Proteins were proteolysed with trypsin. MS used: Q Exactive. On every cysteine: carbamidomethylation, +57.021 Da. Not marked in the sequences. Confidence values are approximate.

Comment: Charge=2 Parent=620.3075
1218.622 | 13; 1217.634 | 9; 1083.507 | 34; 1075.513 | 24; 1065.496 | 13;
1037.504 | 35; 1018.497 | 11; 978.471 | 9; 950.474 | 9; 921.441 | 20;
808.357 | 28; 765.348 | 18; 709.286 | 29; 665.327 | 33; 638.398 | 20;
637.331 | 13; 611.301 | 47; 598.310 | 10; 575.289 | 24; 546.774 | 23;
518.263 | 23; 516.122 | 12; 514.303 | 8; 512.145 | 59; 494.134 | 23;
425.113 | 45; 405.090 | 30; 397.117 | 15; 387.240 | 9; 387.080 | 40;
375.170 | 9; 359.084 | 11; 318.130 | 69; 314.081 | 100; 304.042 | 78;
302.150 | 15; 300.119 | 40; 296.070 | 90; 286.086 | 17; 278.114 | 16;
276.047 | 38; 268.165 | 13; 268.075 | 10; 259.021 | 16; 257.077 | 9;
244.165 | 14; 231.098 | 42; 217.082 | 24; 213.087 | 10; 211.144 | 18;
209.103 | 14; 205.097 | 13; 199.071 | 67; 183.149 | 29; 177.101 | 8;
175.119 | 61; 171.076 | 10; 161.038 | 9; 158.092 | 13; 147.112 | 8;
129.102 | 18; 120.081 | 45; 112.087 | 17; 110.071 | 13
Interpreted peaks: 175.119 [y1 +R]; 575.289 [y5]; 518.263 [y9^2]; 546.774 [y10^2 +G]; 205.097 [b2 +FG]; 302.150 [b3 +P]; 514.303 [b5 +LV]; 665.327 [b6 +E(na)]; 978.471 [b9 +QGQ]; 1065.496 [b10 +S]; 158.092 [y1-NH3]; 709.286 [y6-NH3]; 808.357 [y7-NH3]; 921.441 [y8-NH3]; 1018.497 [y9-NH3]; 1075.513 [y10-NH3]; 177.101 [a2]; 637.331 [a6]; 950.474 [a9]; 1037.504 [a10]; 611.301 [prec-H2O^2]; 268.165 [int(GPL)]; 112.087 [imm. R-NH3]; 120.081 [imm. F]
ID: FGPLVEQGQSR with a sodium ion in place of a proton (+21.982 Da) (unlocalised)
How sure: 0.90
Measured neutral mass: 1238.600 Da